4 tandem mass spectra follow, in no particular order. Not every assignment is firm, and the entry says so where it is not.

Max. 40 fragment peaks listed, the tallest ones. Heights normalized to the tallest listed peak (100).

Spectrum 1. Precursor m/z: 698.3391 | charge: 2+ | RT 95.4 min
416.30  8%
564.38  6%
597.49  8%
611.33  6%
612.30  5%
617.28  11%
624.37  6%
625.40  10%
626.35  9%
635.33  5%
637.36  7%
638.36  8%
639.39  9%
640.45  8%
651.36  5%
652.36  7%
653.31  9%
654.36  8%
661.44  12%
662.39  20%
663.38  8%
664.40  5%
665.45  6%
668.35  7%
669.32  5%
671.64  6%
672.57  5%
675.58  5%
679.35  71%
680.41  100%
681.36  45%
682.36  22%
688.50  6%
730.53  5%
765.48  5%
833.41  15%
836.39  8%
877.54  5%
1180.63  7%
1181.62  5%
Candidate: SQDTSFLNELNK [0.75]; anything else [0.25]
Peak annotations: 617.28 (y5), 638.36 (a6), 730.53 (y6), 877.54 (y7), 1180.63 (y10), 1181.62 (y10 iso1)

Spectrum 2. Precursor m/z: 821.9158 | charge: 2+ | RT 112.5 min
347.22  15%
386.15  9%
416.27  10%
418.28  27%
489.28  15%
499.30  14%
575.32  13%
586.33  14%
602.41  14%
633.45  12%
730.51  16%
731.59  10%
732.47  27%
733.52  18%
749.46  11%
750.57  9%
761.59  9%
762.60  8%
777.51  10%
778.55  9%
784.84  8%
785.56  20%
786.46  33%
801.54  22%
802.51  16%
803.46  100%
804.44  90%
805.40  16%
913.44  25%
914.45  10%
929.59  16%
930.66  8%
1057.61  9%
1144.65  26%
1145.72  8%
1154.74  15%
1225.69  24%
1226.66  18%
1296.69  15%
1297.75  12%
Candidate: (+27.99)-IEDLSQQAQLAAAEK [0.90]
Modifications: formylation on the N-terminus
Molecular formula: C69H115N19O27
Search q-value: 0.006
Taxon: Homo sapiens
Order not fixed by the main ion series: I1-D3, A13-K15
Peak annotations: 347.22 (y3), 386.15 (b3), 418.28 (y4), 489.28 (y5), 499.30 (b4), 586.33 (b5), 602.41 (y6), 730.51 (y7), 801.54 (y8), 913.44 (b8), 914.45 (b8 iso1), 929.59 (y9), 930.66 (y9 iso1), 1057.61 (y10), 1144.65 (y11), 1145.72 (y11 iso1), 1154.74 (b10), 1225.69 (b11), 1226.66 (b11 iso1), 1296.69 (b12), 1297.75 (b12 iso1)

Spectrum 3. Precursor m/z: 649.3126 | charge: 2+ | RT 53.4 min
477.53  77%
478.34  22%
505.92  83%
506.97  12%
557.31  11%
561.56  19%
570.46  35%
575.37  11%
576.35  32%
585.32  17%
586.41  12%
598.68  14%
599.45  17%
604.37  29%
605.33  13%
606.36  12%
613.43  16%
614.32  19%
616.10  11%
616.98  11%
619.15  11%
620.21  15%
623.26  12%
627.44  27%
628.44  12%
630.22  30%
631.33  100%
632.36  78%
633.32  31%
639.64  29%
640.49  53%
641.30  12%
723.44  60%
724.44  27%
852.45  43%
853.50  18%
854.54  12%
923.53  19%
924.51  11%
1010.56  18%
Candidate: TGESAEFVC(+71.04)KR [0.70]; anything else [0.30]
Peak annotations: 505.92 (y8++), 557.31 (b6-H2O), 570.46 (y9++), 575.37 (b6), 576.35 (y4), 640.49 (p-H2O++), 723.44 (y5), 724.44 (y5 iso1), 852.45 (y6), 853.50 (y6 iso1), 923.53 (y7), 924.51 (y7 iso1), 1010.56 (y8)

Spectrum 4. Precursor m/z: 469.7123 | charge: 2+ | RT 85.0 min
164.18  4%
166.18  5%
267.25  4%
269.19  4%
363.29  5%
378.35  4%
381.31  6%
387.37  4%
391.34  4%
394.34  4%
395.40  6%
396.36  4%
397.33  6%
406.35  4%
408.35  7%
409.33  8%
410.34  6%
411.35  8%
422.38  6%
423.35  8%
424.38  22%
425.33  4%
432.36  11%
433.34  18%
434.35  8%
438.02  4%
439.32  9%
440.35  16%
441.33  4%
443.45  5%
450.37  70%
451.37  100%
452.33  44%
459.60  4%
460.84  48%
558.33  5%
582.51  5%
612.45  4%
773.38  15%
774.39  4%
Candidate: MHAAFGGTF [0.98]
Modifications: none
Molecular formula: C43H59N11O11S
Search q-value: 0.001
Taxon: Homo sapiens
Order not fixed by the main ion series: M1-H2
Peak annotations: 166.18 (y1), 267.25 (y2), 269.19 (b2), 363.29 (y4-H2O), 381.31 (y4), 411.35 (b4), 460.84 (p-H2O++), 558.33 (b5), 773.38 (b8), 774.39 (b8 iso1)

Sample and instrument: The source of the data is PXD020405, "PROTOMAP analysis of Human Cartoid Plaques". The biological source of the sample is Homo sapiens. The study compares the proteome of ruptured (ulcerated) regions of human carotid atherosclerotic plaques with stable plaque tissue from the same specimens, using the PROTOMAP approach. Digestion was done with trypsin. Method used for fragmentation: CID. MS2 resolution: low (0.5 m/z tolerance).